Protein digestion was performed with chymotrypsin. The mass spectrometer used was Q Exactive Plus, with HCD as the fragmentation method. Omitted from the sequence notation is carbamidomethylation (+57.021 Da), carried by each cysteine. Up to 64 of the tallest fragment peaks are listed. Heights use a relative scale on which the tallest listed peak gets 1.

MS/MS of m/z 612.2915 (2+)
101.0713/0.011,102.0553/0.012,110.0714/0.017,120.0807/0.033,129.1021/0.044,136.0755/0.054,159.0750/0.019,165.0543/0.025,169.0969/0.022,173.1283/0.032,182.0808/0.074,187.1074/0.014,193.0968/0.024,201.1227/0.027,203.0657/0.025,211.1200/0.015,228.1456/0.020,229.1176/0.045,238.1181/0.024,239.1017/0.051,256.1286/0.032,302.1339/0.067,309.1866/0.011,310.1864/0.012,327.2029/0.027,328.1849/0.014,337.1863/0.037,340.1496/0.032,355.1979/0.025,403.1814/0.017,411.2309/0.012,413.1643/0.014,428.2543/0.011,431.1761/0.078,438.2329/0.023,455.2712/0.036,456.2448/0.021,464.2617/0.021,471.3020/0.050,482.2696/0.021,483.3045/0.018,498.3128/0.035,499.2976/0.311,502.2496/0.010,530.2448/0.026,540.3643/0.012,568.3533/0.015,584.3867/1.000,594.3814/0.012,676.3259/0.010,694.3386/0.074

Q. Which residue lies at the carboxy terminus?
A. Tyrosine (Y)

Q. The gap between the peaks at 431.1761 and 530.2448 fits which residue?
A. They sit 99.0687 apart, and that matches valine (V) (residue mass 99.0684).

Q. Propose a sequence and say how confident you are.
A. SDVEVPASVTGY (99%)

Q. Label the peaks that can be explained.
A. 102.0553 [E immonium], 136.0755 [Y immonium], 182.0808 [y1], 203.0657 [b2], 239.1017 [y2], 302.1339 [b3], 340.1496 [y3], 403.1814 [a4], 413.1643 [b4-H2O], 431.1761 [b4], 502.2496 [a5], 530.2448 [b5], 676.3259 [y7-H2O], 694.3386 [y7]

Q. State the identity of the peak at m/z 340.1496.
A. m/z 340.1496 is labelled y3, which refers to the last 3 residues (TGY), charge 1+.

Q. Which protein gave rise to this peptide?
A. Alpha-adducin (ADD1, P35611), residues 408 to 419.